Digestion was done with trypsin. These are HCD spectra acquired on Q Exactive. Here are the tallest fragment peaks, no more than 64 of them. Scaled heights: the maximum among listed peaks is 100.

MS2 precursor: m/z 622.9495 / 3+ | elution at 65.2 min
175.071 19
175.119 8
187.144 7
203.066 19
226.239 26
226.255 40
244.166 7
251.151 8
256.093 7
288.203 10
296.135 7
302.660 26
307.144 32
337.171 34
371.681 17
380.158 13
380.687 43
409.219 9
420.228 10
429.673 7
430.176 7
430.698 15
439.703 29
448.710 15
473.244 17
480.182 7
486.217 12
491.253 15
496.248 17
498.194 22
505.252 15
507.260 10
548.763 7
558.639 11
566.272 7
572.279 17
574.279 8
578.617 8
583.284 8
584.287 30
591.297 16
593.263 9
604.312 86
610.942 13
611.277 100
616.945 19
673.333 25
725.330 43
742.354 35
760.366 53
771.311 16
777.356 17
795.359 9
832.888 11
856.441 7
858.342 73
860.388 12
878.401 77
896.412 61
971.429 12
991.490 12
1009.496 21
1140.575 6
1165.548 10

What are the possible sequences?
DSASHLPSTLSS(+79.97)PSLC(+57.02)K
Certainty: 0.99

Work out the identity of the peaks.
307.144 (y2); 420.228 (y3); 507.260 (y4); 604.312 (y5); 302.660 (y5(2+)); 771.311 (y6); 858.342 (y7); 429.673 (y7(2+)); 971.429 (y8); 486.217 (y8(2+)); 832.888 (y15(2+)); 203.066 (b2); 498.194 (b5); 611.277 (b6); 795.359 (b8); 896.412 (b9); 448.710 (b9(2+)); 1009.496 (b10); 505.252 (b10(2+)); 548.763 (b11(2+)); 673.333 (y6-H3PO4); 337.171 (y6-H3PO4(2+)); 760.366 (y7-H3PO4); 380.687 (y7-H3PO4(2+)); 256.093 (b3-H2O); 480.182 (b5-H2O); 593.263 (b6-H2O); 777.356 (b8-H2O); 878.401 (b9-H2O); 439.703 (b9-H2O(2+)); 991.490 (b10-H2O); 496.248 (b10-H2O(2+)); 1165.548 (b12-H3PO4); 583.284 (b12-H3PO4(2+)); 175.071 (a2); 616.945 (parent-H2O(3+)); 251.151 (internal HL); 296.135 (internal ASH); 409.219 (internal ASHL); 430.176 (y7(2+) M+1)

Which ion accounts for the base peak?
The ion b6 accounts for m/z 611.277: the first 6 residues (DSASHL), charge 1+.

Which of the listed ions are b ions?
b2, b5, b6, b8, b9, b10 and b11.

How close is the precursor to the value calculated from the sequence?
Calculated m/z: 622.9483; error: +1.9 ppm.